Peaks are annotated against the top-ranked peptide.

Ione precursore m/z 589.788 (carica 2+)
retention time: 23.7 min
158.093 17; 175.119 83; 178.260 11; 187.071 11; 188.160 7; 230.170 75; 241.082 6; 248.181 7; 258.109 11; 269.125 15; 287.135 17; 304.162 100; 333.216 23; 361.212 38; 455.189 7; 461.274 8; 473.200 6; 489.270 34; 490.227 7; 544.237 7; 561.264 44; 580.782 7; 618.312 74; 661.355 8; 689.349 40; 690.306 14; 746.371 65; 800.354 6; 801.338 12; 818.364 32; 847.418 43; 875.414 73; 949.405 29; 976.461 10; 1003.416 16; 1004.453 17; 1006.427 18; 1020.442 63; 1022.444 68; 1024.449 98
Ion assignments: 304.162 y2; 175.119 y1; 230.170 cleaved tag; 618.312 b3; 875.414 b6; 746.371 b5; 561.264 y5; 847.418 a6; 689.349 b4; 361.212 b1; 489.270 b2; 818.364 y7; 333.216 a1; 158.093 y1-NH3; 287.135 y2-NH3; 1004.453 b7; 690.306 y6; 801.338 y7-NH3; 258.109 internal-QE; 187.071 internal-GE; 976.461 a7; 661.355 a4; 461.274 a2; 580.782 p-H2O^2; 490.227 y4; 544.237 y5-NH3; 800.354 y7-H2O; 473.200 y4-NH3
Putative peptide: (+229.16)-MQEAGEER [99%]
Intensity explained: 72%; Cleavages seen: 7 of 7; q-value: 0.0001; Order not fixed by the main ion series: none

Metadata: Material from Cricetulus griseus was analysed. Sample conditions: tmt channels: CHO-K1-IgG cells, CHL-YN-IgG cells, lung tissue (triplicates); fraction: 24. The proteins underwent trypsin digestion. Spectra were acquired by HCD fragmentation; the instrument was Orbitrap Fusion Lumos.